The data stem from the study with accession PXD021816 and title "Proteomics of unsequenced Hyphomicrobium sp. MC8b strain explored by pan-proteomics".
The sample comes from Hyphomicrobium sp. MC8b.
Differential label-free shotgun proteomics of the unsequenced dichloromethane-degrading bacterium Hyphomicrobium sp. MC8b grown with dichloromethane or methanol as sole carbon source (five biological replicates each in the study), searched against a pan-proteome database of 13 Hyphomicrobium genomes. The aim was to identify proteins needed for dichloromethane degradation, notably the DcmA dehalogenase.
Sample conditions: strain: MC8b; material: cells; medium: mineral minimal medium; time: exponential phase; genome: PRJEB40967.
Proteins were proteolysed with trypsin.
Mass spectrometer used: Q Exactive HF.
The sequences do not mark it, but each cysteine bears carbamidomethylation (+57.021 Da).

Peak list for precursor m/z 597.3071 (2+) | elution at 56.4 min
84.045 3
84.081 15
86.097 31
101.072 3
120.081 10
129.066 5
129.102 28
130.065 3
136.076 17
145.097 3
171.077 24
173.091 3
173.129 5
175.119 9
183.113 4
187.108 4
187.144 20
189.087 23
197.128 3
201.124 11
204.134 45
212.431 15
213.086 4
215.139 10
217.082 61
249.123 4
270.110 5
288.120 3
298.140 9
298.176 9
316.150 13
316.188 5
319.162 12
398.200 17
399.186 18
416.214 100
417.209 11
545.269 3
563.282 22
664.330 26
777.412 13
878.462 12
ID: TDVTITFPDGK
Est. probability: 99%
PTMs: none | Molecular formula: C53H84N12O19 | Calculated mass: 1192.5976 Da | Mass error: +1.7 ppm | Bond coverage: 8 of 10 | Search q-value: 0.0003 | Observed mass: 1192.600 Da | Residues whose order the peaks leave open: T1-D2, G10-K11
Labelled peaks:
immonium K-NH3 84.081
immonium L/I 86.097
immonium F 120.081
y1-H2O 129.102
int(VT-CO) 173.129
int(VT-H2O) 183.113
y2-NH3 187.108
int(TI-CO) 187.144
a2 189.087
int(TI-H2O) 197.128
int(VT) 201.124
y2 204.134
int(PD) 213.086
int(TI) 215.139
b2 217.082
int(TF) 249.123
int(PDG) 270.110
b3-H2O 298.140
int(TIT-H2O) 298.176
b3 316.150
int(TIT) 316.188
y3 319.162
y4-H2O 398.200
b4-H2O 399.186
y4 416.214
y5-H2O 545.269
y5 563.282
y6 664.330
y7 777.412
y8 878.462